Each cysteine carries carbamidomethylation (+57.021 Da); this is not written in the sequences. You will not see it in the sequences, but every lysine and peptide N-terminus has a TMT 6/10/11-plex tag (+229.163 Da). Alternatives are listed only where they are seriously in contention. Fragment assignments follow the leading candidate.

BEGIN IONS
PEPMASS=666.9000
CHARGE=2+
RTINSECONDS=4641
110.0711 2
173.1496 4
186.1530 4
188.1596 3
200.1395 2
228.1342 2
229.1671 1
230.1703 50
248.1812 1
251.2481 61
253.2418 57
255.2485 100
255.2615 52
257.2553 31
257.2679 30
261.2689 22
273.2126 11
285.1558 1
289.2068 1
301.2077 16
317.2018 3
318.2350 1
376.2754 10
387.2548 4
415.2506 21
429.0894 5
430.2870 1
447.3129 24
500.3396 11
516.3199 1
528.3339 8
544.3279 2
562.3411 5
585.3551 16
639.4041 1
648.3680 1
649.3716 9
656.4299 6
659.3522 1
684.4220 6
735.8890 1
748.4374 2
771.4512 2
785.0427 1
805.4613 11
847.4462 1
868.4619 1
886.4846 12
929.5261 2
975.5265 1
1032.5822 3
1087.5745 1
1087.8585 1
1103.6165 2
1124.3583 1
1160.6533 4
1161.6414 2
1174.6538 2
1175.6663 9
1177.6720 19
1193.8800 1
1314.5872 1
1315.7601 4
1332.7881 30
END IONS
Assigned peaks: {"y1": 376.2754, "y2": 447.3129, "y3": 562.3411, "y4": 649.3716, "y5": 748.4374, "y6": 805.4613, "y8": 1032.5822, "b1": 301.2077, "b2": 415.2506, "b3": 528.3339, "b4": 585.3551, "b5": 684.4220, "b6": 771.4512, "b7": 886.4846, "y2-NH3": 430.2870, "y3-H2O": 544.3279, "b7-H2O": 868.4619, "a1": 273.2126, "a2": 387.2548, "a3": 500.3396, "a5": 656.4299, "prec": 1332.7881, "internal NLG": 285.1558, "cleaved tag": 230.1703}
Proposed peptides:
#1 ANLGVSDAK (prob. 0.99)
Calculated monoisotopic mass: 1331.7815 Da
Precursor error: +3.0 ppm
Order not fixed by the main ion series: none

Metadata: The sample was taken from Cyprinodon variegatus. Conditions of this sample: run type: fraction series; material: liver; sex: male; TMT mix: 5 ethinyl estradiol 100 ng/L pools and 5 solvent control (DMSO) pools; time: 7 days exposure. Proteolysis: trypsin. Acquisition instrument: LTQ Orbitrap Elite.